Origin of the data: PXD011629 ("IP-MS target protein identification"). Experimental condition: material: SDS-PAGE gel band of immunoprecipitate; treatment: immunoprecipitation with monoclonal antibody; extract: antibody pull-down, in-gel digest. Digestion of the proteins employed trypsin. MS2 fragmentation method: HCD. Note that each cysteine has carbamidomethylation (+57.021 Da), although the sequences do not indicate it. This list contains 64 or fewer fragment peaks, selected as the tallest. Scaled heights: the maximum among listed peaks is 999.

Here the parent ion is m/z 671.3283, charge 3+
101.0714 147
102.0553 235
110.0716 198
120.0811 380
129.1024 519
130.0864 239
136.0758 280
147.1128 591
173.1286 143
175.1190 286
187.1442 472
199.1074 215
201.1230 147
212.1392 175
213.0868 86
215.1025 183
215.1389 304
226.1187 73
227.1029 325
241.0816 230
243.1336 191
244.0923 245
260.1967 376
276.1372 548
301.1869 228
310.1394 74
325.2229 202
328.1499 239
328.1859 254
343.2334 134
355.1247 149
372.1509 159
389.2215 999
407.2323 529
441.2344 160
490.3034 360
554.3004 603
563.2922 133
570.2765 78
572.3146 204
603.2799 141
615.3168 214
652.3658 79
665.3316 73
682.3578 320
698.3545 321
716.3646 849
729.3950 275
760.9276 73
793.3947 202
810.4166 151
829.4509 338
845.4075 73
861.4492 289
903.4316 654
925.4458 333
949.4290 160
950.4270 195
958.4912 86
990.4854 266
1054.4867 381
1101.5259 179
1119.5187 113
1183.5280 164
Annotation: [(147.1128, "y1+"), (260.1967, "y2+"), (407.2323, "y3+"), (554.3004, "y4+"), (682.3578, "y5+"), (810.4166, "y6+"), (925.4458, "y7+"), (1054.4867, "y8+"), (1183.5280, "y9+"), (276.1372, "b2+"), (389.2215, "b3+"), (615.3168, "b5+"), (716.3646, "b6+"), (829.4509, "b7+"), (958.4912, "b8+"), (129.1024, "y1-H2O+"), (130.0864, "y1-NH3+"), (343.2334, "y3-CH4SO+"), (490.3034, "y4-CH4SO+"), (793.3947, "y6-NH3+"), (861.4492, "y7-CH4SO+"), (990.4854, "y8-CH4SO+"), (212.1392, "b2-CH4SO+"), (325.2229, "b3-CH4SO+"), (652.3658, "b6-CH4SO+"), (698.3545, "b6-H2O+"), (665.3316, "parent-H2O+++"), (187.1442, "internal TL-CO"), (199.1074, "internal PE-CO"), (215.1389, "internal TL"), (227.1029, "internal PE"), (243.1336, "internal LE"), (244.0923, "internal DQ"), (310.1394, "internal PET-H2O"), (328.1499, "internal PET"), (372.1509, "internal DQQ"), (441.2344, "internal IPET"), (570.2765, "internal PETLE"), (101.0714, "imm(Q)"), (102.0553, "imm(E)"), (120.0811, "imm(F)")]
Leading candidate: M[Oxidation]KIPETLEEDQQFM[Oxidation]LK
How sure: very high
Molecular formula: C87H142N20O30S2; Calculated mass: 2010.9642 Da; Intensity explained: 74%; Protein match: Translocation protein SEC63 homolog (SEC63, Q9UGP8); Observed mass: 2010.963 Da